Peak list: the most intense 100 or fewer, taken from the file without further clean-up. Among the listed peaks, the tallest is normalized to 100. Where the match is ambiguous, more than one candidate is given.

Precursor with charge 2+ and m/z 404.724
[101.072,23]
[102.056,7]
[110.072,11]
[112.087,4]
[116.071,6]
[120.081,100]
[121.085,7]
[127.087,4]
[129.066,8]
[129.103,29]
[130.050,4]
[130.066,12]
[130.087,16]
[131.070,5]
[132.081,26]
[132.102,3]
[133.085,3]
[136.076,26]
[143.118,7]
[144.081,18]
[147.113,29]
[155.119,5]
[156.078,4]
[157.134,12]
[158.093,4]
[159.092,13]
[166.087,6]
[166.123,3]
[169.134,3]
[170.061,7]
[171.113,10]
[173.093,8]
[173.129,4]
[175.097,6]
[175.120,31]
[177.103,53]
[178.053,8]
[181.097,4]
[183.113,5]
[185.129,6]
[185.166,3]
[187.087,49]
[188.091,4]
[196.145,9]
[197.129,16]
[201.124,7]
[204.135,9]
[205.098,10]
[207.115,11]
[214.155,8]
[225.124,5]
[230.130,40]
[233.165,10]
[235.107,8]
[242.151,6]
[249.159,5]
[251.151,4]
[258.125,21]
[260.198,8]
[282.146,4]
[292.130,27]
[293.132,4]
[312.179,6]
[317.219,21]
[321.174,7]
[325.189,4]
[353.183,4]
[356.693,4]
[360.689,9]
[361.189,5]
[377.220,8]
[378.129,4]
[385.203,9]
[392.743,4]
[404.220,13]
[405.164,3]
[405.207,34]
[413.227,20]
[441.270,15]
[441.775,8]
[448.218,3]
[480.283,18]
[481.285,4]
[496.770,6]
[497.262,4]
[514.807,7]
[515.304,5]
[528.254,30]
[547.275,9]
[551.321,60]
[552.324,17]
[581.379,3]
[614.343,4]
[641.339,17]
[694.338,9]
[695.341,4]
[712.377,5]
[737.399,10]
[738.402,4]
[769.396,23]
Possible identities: {"AWAYGLK": "very strong"}
PTMs: none; Formula: C40H57N9O9; Calculated mass: 807.4279 Da; Backbone bonds with an ion: 6 of 6; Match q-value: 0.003; Precursor neutral mass: 807.433 Da; Residues the ladder does not order: none
What each peak is: y5 (551.32); a2 (230.13); y1-H2O (129.10); y1 (147.11); internal-AYG (292.13); Imm-Y (136.08); b2 (258.13); y3 (317.22); y4 (480.28); y5 M+1 (552.32); y1-NH3 (130.09); Imm-W (159.09); y6 (737.40); y6-NH3++ (360.69); y2 (260.20); y6-NH3++ M+1 (361.19); y4 M+1 (481.29); internal-AYG M+1 (293.13); y6 M+1 (738.40)

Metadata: The peptides come from proteins digested with trypsin. Instrument used: Q Exactive. Fragmentation used: HCD.